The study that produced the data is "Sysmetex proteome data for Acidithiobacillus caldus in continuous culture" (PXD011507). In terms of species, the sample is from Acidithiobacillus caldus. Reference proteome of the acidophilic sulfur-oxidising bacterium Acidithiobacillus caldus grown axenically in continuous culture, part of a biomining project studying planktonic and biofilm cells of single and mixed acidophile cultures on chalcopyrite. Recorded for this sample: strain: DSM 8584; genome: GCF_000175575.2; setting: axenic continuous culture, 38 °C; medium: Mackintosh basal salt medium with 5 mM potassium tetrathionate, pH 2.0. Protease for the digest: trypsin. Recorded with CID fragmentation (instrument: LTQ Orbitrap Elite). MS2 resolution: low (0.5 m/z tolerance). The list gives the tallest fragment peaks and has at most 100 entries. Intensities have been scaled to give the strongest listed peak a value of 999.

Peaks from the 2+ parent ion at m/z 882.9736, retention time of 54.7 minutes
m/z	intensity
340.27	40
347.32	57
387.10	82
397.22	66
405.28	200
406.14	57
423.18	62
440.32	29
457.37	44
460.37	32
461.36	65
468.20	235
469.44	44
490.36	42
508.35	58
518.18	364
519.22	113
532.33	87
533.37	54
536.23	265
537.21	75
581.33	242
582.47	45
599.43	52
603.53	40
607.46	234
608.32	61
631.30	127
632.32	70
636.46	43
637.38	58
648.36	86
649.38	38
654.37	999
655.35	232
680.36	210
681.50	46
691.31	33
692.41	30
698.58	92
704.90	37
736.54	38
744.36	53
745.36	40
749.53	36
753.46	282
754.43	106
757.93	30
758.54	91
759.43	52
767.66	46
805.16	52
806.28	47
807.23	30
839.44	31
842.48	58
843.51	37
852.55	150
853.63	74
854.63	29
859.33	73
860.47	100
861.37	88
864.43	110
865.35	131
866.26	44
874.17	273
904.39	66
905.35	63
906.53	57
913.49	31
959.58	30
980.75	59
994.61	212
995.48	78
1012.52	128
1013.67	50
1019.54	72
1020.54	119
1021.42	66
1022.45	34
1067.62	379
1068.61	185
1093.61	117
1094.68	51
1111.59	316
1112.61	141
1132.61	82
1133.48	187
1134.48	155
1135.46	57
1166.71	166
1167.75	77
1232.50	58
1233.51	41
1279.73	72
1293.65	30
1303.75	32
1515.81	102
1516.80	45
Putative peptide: EPMGALVSQVVPNGPAAK, 90%
Elemental formula: C77H129N21O24S | Calculated monoisotopic mass: 1763.9240 Da | Mass error: +4.9 ppm | Matched intensity: 50% | Cleavages seen: 6 of 17 | Precursor neutral mass: 1763.933 Da
Annotation:
340.27,b3-H2O
387.10,a4
397.22,b4-H2O
468.20,b5-H2O
581.33,b6-H2O
582.47,b6-H2O isotope
599.43,b6
636.46,y7-H2O
637.38,y7-NH3
654.37,y7
655.35,y7 isotope
680.36,b7-H2O
681.50,b7-H2O isotope
698.58,b7
753.46,y8
754.43,y8 isotope
852.55,y9
853.63,y9 isotope
874.17,prec-H2O++
913.49,b9
994.61,b10-H2O
1012.52,b10
1013.67,b10 isotope
1067.62,y11
1068.61,y11 isotope
1093.61,b11-H2O
1111.59,b11
1112.61,b11 isotope
1166.71,y12
1167.75,y12 isotope
1279.73,y13